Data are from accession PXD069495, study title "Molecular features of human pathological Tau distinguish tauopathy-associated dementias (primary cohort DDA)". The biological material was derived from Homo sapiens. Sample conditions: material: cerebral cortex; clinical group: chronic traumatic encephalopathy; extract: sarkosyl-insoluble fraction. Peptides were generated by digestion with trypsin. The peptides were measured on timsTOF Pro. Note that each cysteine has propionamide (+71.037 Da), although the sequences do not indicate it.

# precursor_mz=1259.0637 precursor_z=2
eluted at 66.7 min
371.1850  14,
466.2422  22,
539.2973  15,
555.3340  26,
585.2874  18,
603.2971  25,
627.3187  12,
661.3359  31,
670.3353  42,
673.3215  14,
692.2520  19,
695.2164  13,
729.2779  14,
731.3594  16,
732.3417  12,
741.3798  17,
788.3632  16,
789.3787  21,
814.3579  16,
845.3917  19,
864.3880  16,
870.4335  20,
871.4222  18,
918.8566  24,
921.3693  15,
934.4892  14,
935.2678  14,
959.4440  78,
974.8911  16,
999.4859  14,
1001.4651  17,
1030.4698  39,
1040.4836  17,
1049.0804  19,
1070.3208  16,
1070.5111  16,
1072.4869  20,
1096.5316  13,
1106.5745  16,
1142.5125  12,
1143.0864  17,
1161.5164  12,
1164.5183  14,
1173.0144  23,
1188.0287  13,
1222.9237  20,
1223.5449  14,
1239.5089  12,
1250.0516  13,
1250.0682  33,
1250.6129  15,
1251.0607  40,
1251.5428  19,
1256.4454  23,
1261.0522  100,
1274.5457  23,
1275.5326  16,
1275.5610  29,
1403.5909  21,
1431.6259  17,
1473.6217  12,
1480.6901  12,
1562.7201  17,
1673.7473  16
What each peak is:
603.30  y(6)
731.36  y(8)
788.36  y(9)
845.39  y(10)
959.44  y(12)
1030.47  y(13)
1274.55  y(15)
1403.59  y(16)
670.34  b(6)
741.38  b(7)
870.43  b(8)
1001.47  b(9)
1096.53  b(10)-H2O
1250.07  precursor-H2O(2+)
Interpretation: LQEALDAEMLEDEAGGGGAGPGGACK
Conf.: 0.90
Molecular formula: C102H165N29O41S2
Calculated monoisotopic mass: 2516.1159 Da
Precursor mass error: -1.2 ppm
Backbone bonds with an ion: 12 of 25
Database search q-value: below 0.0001
Protein: Heterogeneous nuclear ribonucleoprotein U-like protein 2 (HNRNPUL2, Q1KMD3)
Protein positions: 33-58
Neutral mass: 2516.113 Da
Residues the ladder does not order: L1-D6, D12-E13, A19-G20, P21-K26